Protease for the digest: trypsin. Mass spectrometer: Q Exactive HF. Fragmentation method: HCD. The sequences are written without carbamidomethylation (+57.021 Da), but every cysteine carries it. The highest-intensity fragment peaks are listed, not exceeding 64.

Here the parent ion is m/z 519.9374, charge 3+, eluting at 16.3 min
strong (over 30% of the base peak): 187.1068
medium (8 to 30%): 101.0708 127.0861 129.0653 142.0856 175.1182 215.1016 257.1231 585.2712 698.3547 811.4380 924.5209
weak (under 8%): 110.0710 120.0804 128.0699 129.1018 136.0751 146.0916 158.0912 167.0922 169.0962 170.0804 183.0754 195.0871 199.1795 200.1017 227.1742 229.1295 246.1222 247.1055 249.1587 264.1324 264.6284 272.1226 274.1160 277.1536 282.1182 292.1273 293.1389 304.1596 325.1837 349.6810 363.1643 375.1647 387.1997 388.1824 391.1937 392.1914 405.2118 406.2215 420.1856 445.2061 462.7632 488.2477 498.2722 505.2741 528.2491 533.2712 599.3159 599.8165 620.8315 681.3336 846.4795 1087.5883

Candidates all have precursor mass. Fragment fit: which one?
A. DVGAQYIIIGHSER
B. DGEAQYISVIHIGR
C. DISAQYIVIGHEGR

It's A: DVGAQYIIIGHSER.

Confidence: firm
Fragment matches: y1 = 175.1182, y2 = 304.1596, y3 = 391.1937, y4 = 528.2491, y4^2 = 264.6284, y5 = 585.2712, y5^2 = 293.1389, y6 = 698.3547, y6^2 = 349.6810, y7 = 811.4380, y7^2 = 406.2215, y8 = 924.5209, y8^2 = 462.7632, y9 = 1087.5883, b2 = 215.1016, b3 = 272.1226, y1-NH3 = 158.0912, y6-NH3 = 681.3336, y10-H2O^2 = 599.3159, y10-NH3^2 = 599.8165, a2 = 187.1068, int. GA = 129.0653, int. GH-CO = 167.0922, int. GH = 195.0871, int. II-CO = 199.1795, int. AQ = 200.1017, int. II = 227.1742, int. YI-CO = 249.1587, int. GAQ = 257.1231, int. QY-CO = 264.1324, int. YI = 277.1536, int. GHS = 282.1182, int. QY = 292.1273, int. AQY = 363.1643, int. QYI = 405.2118, int. GAQY = 420.1856, imm. Q = 101.0708, imm. H = 110.0710, imm. Y = 136.0751